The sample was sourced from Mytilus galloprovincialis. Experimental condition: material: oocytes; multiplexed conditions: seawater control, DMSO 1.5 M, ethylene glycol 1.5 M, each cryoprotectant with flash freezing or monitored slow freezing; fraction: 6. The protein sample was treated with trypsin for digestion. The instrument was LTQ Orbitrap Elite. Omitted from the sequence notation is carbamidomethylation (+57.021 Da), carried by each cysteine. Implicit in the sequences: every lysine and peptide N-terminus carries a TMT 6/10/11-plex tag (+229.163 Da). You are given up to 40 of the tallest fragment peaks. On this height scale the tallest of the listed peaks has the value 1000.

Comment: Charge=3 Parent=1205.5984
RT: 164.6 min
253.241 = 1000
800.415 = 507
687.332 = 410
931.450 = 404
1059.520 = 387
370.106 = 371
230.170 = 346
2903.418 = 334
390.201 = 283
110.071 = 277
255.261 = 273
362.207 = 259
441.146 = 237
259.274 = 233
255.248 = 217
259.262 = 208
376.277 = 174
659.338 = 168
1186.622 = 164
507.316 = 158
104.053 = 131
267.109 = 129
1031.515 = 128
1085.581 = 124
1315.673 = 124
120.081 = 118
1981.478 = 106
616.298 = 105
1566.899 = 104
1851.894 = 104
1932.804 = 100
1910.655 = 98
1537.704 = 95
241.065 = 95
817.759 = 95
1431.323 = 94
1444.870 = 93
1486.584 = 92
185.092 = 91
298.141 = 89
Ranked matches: {"CPEALMQPSFLGMETAGIHETTYNSIMK": "90%"}
Modifications: only the fixed ones | Calculated monoisotopic mass: 3613.7695 Da | Error: +1.1 ppm | Cleavages seen: 11 of 27 | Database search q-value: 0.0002 | Protein: Actin beta/gamma 1 (MGAL_10B038034, A0A8B6GZ88) | Observed mass: 3613.773 Da
Explained peaks:
mz,ion
376.28,y1
507.32,y2
1085.58,y7
1186.62,y8
1315.67,y9
390.20,b1
616.30,b3
687.33,b4
800.42,b5
931.45,b6
1059.52,b7
362.21,a1
659.34,a4
1031.52,a7
185.09,PS internal
267.11,HE internal
298.14,PEA internal
104.05,immonium M
110.07,immonium H
120.08,immonium F
230.17,cleaved tag